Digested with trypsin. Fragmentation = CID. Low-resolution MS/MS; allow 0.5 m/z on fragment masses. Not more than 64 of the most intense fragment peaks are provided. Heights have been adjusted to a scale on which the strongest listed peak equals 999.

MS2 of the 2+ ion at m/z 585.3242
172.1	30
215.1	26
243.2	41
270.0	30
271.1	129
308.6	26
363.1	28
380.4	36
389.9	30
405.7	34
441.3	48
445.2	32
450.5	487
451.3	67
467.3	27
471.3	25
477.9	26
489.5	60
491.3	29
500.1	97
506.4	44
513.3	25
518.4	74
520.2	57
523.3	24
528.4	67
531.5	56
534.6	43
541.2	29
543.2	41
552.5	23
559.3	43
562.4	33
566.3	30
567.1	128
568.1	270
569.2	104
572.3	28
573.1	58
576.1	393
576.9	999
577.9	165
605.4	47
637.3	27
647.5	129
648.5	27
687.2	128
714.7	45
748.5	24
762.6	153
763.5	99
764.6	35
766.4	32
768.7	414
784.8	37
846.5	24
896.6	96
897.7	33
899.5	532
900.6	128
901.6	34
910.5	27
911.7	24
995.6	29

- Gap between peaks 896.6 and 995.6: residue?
  gap=99.0; residue=valine (V); residue mass=99.1

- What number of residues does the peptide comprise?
  Peptide length = 10 residues.

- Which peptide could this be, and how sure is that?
  NGVHDFILVR
Posterior probability: 0.99
Could also be: none close

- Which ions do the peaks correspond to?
  172.1 -> b2, 243.2 -> a3, 271.1 -> b3, 380.4 -> a4, 450.5 -> y7++, 500.1 -> y8++, 523.3 -> b5, 576.1 -> p-H2O++, 647.5 -> y5, 648.5 -> y5 isotope, 762.6 -> y6, 766.4 -> b7-NH3, 896.6 -> b8, 897.7 -> b8 isotope, 899.5 -> y7, 900.6 -> y7 isotope, 995.6 -> b9

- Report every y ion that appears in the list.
  y5, y6, y7 and y8.

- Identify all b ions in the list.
  b2, b3, b5, b8 and b9.

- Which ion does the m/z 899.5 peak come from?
  Peak m/z 899.5 -> y7: the last 7 residues (HDFILVR), charge 1+.

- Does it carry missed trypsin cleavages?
  No.